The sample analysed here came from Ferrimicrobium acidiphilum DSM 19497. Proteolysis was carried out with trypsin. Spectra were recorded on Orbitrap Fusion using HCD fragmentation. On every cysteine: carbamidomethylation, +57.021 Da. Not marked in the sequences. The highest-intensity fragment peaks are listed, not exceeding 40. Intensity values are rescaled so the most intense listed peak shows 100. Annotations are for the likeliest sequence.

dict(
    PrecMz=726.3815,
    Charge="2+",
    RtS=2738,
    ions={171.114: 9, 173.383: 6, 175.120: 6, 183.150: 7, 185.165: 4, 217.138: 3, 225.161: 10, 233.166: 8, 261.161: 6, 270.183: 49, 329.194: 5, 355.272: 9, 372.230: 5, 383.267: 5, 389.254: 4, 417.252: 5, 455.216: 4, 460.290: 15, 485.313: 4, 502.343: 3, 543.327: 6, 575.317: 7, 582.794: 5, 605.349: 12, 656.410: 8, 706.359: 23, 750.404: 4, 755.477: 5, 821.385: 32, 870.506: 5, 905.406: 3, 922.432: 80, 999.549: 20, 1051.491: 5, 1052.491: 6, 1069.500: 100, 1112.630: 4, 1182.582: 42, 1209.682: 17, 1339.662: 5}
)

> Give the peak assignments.
175.12 is y1 +R | 460.29 is y4 +TAL | 575.32 is y5 +D | 706.36 is y6 +M | 821.39 is y7 +D | 922.43 is y8 +T | 1069.50 is y9 +F | 1182.58 is y10 +L | 171.11 is b2 +LG | 270.18 is b3 +V | 383.27 is b4 +L | 905.41 is y8-17 | 1051.49 is y9-18 | 582.79 is y10-18^2 | 355.27 is a4 | 233.17 is internal LF-28 | 261.16 is internal LF | 417.25 is internal GVLF | 1052.49 is y9-18 iso1

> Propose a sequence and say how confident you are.
LGVLFTDMDTALR (0.99)

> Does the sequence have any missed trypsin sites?
It has none.

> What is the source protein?
FeS cluster assembly protein SufB (sufB, A0A0D8FY05), residues 140 to 152.

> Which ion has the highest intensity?
Ion: y9. m/z: 1069.500. Corresponds to the last 9 residues (FTDMDTALR), charge 1+.